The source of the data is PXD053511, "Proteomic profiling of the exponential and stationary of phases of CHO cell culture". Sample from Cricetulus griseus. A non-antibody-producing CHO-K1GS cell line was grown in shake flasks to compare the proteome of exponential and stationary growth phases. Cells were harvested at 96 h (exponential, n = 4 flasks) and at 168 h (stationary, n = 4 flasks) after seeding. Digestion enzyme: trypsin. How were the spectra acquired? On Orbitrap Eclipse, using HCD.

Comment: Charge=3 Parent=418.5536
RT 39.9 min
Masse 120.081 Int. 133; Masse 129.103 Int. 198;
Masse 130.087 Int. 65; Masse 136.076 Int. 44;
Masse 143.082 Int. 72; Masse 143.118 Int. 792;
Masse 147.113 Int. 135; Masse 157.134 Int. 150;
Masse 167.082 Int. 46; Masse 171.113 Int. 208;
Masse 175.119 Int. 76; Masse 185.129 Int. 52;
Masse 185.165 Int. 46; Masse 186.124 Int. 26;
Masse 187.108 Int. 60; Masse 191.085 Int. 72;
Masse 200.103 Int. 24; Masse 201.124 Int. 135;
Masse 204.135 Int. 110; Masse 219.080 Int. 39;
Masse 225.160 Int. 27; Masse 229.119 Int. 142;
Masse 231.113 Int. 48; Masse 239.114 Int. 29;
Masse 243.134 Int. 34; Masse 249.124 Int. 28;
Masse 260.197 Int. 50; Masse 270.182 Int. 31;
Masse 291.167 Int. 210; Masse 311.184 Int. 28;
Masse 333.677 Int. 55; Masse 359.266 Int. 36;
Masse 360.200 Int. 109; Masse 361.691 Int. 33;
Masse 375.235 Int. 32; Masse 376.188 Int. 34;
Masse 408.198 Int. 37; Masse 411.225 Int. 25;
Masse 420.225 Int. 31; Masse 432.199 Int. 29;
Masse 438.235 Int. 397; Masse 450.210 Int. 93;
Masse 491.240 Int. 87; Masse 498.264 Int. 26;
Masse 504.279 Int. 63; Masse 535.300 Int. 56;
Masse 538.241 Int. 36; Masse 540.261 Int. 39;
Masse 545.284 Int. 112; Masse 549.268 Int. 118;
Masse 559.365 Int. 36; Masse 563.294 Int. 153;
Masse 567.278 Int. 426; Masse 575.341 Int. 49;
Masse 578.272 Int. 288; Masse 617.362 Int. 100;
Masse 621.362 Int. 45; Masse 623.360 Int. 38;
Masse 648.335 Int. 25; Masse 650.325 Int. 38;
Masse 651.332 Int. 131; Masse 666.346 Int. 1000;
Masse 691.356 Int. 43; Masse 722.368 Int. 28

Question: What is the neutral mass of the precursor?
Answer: The expression (m/z − 1.00728) × 3 evaluates to 1252.639 Da.

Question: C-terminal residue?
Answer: R = arginine.

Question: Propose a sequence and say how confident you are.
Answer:
- HTGPGLLSMANR (99%)

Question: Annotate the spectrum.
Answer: 578.272 = y5, 563.294 = b6, 545.284 = b6-H2O, 360.200 = y3, 450.210 = b5, 491.240 = y4, 175.119 = y1, 535.300 = a6, 691.356 = y6, 239.114 = b2, 432.199 = b5-H2O

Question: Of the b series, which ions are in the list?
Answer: b2, b5 and b6.